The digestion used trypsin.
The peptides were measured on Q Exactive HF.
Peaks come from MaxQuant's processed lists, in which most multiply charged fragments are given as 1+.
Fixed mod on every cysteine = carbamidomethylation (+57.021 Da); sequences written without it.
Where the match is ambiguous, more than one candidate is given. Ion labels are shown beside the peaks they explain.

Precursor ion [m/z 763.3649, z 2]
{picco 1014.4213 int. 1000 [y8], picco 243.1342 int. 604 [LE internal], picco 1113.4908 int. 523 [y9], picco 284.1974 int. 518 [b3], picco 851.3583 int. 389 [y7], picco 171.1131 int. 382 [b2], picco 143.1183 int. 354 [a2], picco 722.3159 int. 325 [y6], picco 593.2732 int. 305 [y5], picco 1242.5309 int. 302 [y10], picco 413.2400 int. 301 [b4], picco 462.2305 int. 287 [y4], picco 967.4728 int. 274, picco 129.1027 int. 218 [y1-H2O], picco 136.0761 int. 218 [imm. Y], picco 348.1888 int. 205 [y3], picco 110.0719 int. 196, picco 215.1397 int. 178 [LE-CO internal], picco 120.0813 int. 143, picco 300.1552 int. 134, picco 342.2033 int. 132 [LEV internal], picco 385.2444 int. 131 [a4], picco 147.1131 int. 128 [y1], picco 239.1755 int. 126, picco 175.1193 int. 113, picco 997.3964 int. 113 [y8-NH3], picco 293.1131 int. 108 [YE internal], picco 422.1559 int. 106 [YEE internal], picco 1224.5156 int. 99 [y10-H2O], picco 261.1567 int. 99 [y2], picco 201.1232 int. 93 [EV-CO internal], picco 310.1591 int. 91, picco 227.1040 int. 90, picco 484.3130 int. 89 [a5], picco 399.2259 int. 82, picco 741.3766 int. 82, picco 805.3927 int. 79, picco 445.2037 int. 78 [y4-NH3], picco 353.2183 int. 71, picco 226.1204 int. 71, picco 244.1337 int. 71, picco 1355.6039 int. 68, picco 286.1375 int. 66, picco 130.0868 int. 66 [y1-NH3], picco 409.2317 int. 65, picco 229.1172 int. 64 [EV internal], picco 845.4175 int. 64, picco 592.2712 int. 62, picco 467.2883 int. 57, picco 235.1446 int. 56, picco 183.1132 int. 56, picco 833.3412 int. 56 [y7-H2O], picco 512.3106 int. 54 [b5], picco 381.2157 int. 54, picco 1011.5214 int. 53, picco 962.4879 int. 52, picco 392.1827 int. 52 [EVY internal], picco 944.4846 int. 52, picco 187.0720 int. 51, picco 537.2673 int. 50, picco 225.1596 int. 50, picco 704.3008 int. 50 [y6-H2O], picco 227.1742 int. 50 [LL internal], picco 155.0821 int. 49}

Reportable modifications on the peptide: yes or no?
Negative.

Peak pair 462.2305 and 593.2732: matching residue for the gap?
Measured gap 131.0427 versus residue mass 131.0405: a match to methionine (M).

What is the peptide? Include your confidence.
GLLEVYEEMNSNK
Confidence: 99%